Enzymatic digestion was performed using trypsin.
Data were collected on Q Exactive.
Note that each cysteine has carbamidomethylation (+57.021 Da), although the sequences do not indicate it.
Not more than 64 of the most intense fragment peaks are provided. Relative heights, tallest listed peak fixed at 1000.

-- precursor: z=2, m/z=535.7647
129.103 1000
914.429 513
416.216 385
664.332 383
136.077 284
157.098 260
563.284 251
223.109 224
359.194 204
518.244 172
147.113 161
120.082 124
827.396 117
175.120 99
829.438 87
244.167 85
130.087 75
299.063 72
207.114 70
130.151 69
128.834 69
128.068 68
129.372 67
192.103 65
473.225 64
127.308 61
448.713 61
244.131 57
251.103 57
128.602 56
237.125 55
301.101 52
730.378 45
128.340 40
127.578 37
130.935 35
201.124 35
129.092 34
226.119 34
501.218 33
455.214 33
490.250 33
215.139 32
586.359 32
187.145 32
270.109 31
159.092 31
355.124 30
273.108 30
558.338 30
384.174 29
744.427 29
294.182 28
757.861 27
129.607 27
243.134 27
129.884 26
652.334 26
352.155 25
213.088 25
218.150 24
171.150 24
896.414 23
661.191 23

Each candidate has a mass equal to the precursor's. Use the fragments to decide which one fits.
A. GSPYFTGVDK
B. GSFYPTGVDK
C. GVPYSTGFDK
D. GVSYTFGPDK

D (GVSYTFGPDK). b and y ions with a match: 1 for A, 1 for B, 3 for C and 9 for D.

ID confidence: secure, 99%
Peak labels: F immonium 120.082, a(2) 129.103, y(1)-NH3 130.087, Y immonium 136.077, y(1) 147.113, b(2) 157.098, int. PD 213.088, int. SY-CO 223.109, b(3)-H2O 226.119, b(3) 244.131, int. SY 251.103, int. GPD 270.109, y(3) 359.194, y(4) 416.216, y(8)-H2O^2 448.713, y(5) 563.284, y(6) 664.332, y(7) 827.396, y(8)-H2O 896.414, y(8) 914.429